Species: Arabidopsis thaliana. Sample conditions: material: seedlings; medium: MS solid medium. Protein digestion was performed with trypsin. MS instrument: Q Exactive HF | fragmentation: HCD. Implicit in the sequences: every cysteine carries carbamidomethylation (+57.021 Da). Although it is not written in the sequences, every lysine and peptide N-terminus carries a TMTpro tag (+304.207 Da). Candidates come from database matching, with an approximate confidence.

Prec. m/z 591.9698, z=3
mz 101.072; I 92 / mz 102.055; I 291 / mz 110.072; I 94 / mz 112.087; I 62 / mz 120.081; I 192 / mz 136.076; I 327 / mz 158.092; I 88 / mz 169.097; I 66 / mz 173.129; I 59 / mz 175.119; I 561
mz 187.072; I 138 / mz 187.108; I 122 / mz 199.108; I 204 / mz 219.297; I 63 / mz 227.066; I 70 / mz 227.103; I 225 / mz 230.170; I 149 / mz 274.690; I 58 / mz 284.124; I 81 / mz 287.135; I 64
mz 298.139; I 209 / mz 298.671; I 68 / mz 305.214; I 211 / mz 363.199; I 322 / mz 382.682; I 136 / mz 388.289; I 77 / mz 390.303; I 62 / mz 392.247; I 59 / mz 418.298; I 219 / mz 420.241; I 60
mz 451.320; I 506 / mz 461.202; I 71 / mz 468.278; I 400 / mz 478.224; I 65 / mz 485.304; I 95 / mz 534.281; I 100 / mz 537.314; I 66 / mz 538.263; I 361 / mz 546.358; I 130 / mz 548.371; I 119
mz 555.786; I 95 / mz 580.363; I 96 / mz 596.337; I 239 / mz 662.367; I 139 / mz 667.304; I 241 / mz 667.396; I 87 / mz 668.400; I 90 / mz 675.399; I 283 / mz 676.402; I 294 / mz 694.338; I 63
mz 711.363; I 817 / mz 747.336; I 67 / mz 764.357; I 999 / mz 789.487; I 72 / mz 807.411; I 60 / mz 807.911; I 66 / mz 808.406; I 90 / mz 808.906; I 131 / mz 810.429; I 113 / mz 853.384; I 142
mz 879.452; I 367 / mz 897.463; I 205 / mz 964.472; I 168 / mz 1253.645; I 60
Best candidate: YQDVSIPEAYER
Estimated probability: 99%
Close rivals: nothing close
Mods: only the fixed ones | Theoretical neutral mass: 1772.8906 Da | Error: -1.7 ppm | Cleavages seen: 9 of 11 | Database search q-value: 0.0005 | Measured neutral mass: 1772.888 Da | Residues whose order the peaks leave open: A9-E11
Peaks accounted for:
mz 101.072; I 92; id Imm-Q / mz 102.055; I 291; id Imm-E / mz 110.072; I 94; id unassigned / mz 112.087; I 62; id Imm-R-NH3 / mz 120.081; I 192; id unassigned / mz 136.076; I 327; id Imm-Y / mz 158.092; I 88; id y1-NH3 / mz 169.097; I 66; id int. VS-H2O / mz 173.129; I 59; id unassigned / mz 175.119; I 561; id y1
mz 187.072; I 138; id unassigned / mz 187.108; I 122; id int. VS / mz 199.108; I 204; id int. PE-CO / mz 219.297; I 63; id unassigned / mz 227.066; I 70; id unassigned / mz 227.103; I 225; id int. PE / mz 230.170; I 149; id unassigned / mz 274.690; I 58; id unassigned / mz 284.124; I 81; id unassigned / mz 287.135; I 64; id y2-NH3
mz 298.139; I 209; id int. PEA / mz 298.671; I 68; id unassigned / mz 305.214; I 211; id intact tag / mz 363.199; I 322; id unassigned / mz 382.682; I 136; id y6²⁺ / mz 388.289; I 77; id unassigned / mz 390.303; I 62; id unassigned / mz 392.247; I 59; id unassigned / mz 418.298; I 219; id unassigned / mz 420.241; I 60; id unassigned
mz 451.320; I 506; id unassigned / mz 461.202; I 71; id int. PEAY / mz 468.278; I 400; id b1 / mz 478.224; I 65; id unassigned / mz 485.304; I 95; id unassigned / mz 534.281; I 100; id unassigned / mz 537.314; I 66; id unassigned / mz 538.263; I 361; id y4 / mz 546.358; I 130; id unassigned / mz 548.371; I 119; id unassigned
mz 555.786; I 95; id unassigned / mz 580.363; I 96; id unassigned / mz 596.337; I 239; id b2 / mz 662.367; I 139; id unassigned / mz 667.304; I 241; id y5 / mz 667.396; I 87; id unassigned / mz 668.400; I 90; id unassigned / mz 675.399; I 283; id unassigned / mz 676.402; I 294; id unassigned / mz 694.338; I 63; id b3-NH3
mz 711.363; I 817; id b3 / mz 747.336; I 67; id y6-NH3 / mz 764.357; I 999; id y6 / mz 789.487; I 72; id unassigned / mz 807.411; I 60; id unassigned / mz 807.911; I 66; id unassigned / mz 808.406; I 90; id unassigned / mz 808.906; I 131; id unassigned / mz 810.429; I 113; id b4 / mz 853.384; I 142; id unassigned
mz 879.452; I 367; id b5-H2O / mz 897.463; I 205; id b5 / mz 964.472; I 168; id y8 / mz 1253.645; I 60; id unassigned